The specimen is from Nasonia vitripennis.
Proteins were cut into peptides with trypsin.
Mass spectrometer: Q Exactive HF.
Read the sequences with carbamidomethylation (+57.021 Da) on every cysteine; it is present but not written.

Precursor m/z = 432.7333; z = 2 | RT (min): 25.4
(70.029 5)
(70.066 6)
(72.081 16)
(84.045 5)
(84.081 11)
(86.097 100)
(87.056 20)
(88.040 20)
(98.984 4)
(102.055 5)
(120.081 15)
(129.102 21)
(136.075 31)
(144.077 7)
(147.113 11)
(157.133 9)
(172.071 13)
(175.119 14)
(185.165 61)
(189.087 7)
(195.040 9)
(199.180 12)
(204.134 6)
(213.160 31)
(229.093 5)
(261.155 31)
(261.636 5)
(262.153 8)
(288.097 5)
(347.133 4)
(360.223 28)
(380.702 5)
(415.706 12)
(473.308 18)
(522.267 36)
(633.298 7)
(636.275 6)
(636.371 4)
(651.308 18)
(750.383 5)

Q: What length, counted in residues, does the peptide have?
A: 9 amino acid residues.

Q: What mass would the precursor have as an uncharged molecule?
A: Take the m/z, subtract 1.00728, multiply what remains by 2, and you get 863.452 Da.

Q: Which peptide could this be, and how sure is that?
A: NGGYLVGGK [very strong, 99%]

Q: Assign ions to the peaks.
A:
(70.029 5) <n/a>
(70.066 6) <n/a>
(72.081 16) <imm. V>
(84.045 5) <n/a>
(84.081 11) <imm. K-NH3>
(86.097 100) <imm. L/I>
(87.056 20) <a1>
(88.040 20) <n/a>
(98.984 4) <n/a>
(102.055 5) <n/a>
(120.081 15) <n/a>
(129.102 21) <y1-H2O>
(136.075 31) <imm. Y>
(144.077 7) <a2>
(147.113 11) <y1>
(157.133 9) <n/a>
(172.071 13) <b2>
(175.119 14) <n/a>
(185.165 61) <internal LV-CO>
(189.087 7) <n/a>
(195.040 9) <n/a>
(199.180 12) <n/a>
(204.134 6) <y2>
(213.160 31) <internal LV>
(229.093 5) <b3>
(261.155 31) <y3>
(261.636 5) <n/a>
(262.153 8) <n/a>
(288.097 5) <n/a>
(347.133 4) <n/a>
(360.223 28) <y4>
(380.702 5) <n/a>
(415.706 12) <n/a>
(473.308 18) <y5>
(522.267 36) <n/a>
(633.298 7) <n/a>
(636.275 6) <n/a>
(636.371 4) <y6>
(651.308 18) <n/a>
(750.383 5) <n/a>